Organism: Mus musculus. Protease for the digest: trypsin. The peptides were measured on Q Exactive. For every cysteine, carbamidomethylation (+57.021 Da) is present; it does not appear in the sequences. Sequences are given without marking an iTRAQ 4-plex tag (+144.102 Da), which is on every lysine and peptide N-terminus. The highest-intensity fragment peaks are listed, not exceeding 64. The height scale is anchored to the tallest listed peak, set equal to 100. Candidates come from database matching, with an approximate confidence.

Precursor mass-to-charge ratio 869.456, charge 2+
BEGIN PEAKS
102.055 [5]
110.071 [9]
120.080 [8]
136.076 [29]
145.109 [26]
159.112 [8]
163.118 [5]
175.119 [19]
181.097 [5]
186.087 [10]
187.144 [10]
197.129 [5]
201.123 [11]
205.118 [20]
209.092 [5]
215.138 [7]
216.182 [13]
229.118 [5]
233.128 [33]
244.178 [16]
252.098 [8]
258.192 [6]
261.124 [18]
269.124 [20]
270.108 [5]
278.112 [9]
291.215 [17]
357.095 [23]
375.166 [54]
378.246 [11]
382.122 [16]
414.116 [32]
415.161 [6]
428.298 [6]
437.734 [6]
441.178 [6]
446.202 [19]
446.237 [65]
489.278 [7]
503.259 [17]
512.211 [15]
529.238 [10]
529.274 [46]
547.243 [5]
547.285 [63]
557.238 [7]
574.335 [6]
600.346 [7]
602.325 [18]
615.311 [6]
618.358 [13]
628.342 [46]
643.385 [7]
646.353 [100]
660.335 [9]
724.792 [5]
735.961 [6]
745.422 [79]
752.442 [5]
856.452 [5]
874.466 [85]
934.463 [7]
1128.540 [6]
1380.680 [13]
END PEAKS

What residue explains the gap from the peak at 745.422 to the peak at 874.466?
The observed gap, 129.044, agrees with the residue mass of glutamate (E), 129.043.

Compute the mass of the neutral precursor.
Neutral mass: 1736.897 Da; formula: (m/z − 1.00728) × 2.

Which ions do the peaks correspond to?
646.35 is b5, 874.47 is b7, 745.42 is b6, 446.24 is b3, 547.29 is b4, 375.17 is int(PYN), 628.34 is b5-H2O, 529.27 is b4-H2O, 233.13 is int(PY-CO), 136.08 is immonium Y, 145.11 is whole tag, 205.12 is y2, 446.20 is int(PYNA), 261.12 is int(PY), 244.18 is b1, 618.36 is a5, 216.18 is a1, 201.12 is int(TV), 187.14 is int(TL-CO), 186.09 is int(NA), 278.11 is int(YN), 660.34 is int(PYNATL), 215.14 is int(TL), 856.45 is b7-H2O, 102.06 is immonium E, 229.12 is int(VE), 197.13 is int(TL-H2O)

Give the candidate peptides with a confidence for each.
VSDTVVEPYNATLSV, secure, 99%

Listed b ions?
b1, b3, b4, b5, b6 and b7.